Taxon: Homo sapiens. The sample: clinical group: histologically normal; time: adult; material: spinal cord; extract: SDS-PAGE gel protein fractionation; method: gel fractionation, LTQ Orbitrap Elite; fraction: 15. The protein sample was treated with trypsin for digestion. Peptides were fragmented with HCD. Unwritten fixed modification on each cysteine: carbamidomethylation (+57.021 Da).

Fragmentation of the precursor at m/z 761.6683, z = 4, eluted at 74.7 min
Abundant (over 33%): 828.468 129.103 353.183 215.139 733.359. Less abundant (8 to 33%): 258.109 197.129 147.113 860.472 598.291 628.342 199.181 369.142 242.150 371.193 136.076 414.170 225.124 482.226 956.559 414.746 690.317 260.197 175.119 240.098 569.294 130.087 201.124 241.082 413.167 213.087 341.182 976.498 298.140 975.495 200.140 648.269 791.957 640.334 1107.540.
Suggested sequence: ELQEQLARQQVHVELDVAKPDLTAALK picked at isotope +1, less likely, 25%; ELQEQLARQ[+0.9840]QVHVELDVAKPDLTAALK, less likely, 25%; ELQEQLARQQ[+0.9840]VHVELDVAKPDLTAALK, less likely, 20%; ELQEQ[+0.9840]LARQQVHVELDVAKPDLTAALK, less likely, 20%
From protein: Glial fibrillary acidic protein (GFAP, P14136) | Protein's organism: Homo sapiens
Fragment ions under the best match: 147.113 = y1 +K | 260.197 = y2 +L | 414.746 = y8++ | 791.957 = y15++ | 371.193 = b3 +ELQ | 129.103 = y1-H2O | 130.087 = y1-NH3 | 225.124 = b2-H2O | 353.183 = b3-H2O | 482.226 = b4-H2O | 215.139 = a2 | 200.140 = int. AK | 213.087 = int. PD | 240.098 = int. QE-H2O | 242.150 = int. LQ | 258.109 = int. QE | 341.182 = int. KPD | 569.294 = int. PDLTAA